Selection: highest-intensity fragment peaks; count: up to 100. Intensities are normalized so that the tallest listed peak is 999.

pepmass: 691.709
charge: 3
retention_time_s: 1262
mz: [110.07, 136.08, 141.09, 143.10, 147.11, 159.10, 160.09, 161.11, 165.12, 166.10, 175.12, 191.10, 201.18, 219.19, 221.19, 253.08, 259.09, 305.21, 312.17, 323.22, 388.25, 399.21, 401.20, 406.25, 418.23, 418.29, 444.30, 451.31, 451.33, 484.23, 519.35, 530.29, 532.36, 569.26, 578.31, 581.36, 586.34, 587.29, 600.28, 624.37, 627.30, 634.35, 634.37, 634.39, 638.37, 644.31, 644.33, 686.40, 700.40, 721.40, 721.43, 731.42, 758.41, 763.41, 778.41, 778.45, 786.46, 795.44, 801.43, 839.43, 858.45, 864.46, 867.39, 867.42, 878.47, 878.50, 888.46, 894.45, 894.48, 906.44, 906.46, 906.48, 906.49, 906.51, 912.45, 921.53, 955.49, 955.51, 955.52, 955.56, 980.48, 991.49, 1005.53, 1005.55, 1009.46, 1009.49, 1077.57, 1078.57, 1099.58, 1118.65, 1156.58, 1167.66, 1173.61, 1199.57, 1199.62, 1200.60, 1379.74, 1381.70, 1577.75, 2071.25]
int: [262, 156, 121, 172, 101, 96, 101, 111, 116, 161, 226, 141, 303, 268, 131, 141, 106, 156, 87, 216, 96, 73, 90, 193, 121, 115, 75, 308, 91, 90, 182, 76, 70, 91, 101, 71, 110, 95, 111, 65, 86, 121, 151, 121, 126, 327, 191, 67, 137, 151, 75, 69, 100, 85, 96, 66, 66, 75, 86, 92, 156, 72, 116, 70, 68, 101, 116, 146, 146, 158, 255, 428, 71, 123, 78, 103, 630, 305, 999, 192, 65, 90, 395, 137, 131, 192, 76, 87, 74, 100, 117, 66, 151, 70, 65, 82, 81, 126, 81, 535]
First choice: [iTRAQ8plex]-TLN[Deamidated]SGQVIPGYGHGVLR
ID confidence: firm
Calculated monoisotopic mass: 2072.1321 Da; Explained intensity: 22%; Observed mass: 2072.105 Da; Residues the ladder does not order: G14-L16
Fragment matches:
  906.48 b(6)
  955.51 y(9)
  110.07 imm(H)
  175.12 y(1)
  406.25 b(1)
  519.35 b(2)
  136.08 imm(Y)
  305.21 intact tag
  858.45 y(8)
  721.40 b(4)
  634.37 b(3)
  1005.55 b(7)
  638.37 y(6)
  888.46 b(6)-H2O
  1118.65 b(8)
  778.41 b(5)
  801.43 y(7)
  444.30 y(4)
  581.36 y(5)
  1167.66 y(11)

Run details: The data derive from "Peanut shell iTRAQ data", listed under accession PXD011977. Sample source (organism): Arachis hypogaea. The sample: run type: fraction series; material: shell; extract: high-pH reversed-phase peptide fraction; itraq channels: mixed treatment conditions. The digest was prepared with trypsin. The measurements were made on TripleTOF 5600.